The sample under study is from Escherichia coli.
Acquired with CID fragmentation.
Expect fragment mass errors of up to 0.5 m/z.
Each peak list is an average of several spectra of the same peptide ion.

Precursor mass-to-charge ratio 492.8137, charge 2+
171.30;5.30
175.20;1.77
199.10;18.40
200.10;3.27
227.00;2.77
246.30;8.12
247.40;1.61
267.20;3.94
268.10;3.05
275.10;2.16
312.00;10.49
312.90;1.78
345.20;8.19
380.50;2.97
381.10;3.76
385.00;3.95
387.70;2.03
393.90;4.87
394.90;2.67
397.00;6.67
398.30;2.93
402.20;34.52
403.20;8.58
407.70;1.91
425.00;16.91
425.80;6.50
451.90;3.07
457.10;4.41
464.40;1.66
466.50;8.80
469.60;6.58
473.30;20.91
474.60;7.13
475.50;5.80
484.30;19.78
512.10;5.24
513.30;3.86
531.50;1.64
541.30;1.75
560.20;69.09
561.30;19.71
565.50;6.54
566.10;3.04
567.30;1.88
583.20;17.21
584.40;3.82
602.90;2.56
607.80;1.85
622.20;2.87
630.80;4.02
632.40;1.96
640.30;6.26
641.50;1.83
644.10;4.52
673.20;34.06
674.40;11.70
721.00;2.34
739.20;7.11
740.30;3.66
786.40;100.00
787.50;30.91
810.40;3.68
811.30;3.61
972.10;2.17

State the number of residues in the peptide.
Its length is 10 residues.

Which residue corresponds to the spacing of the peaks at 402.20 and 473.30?
The spacing of 71.10 matches alanine (A), whose residue mass is 71.04.

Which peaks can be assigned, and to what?
246.30	y2 +AR
345.20	y3 +V
402.20	y4 +G
473.30	y5 +A
560.20	y6 +S
673.20	y7 +I
786.40	y8 +L
199.10	b2 +VV
312.00	b3 +L
425.00	b4 +I
583.20	b6 +SA
640.30	b7 +G
810.40	b9 +VA
622.20	b7-H2O
403.20	y4 isotope
561.30	y6 isotope
787.50	y8 isotope

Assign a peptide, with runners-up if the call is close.
VVLISAGVAR
Reliability: 0.99
Alternative assignments: none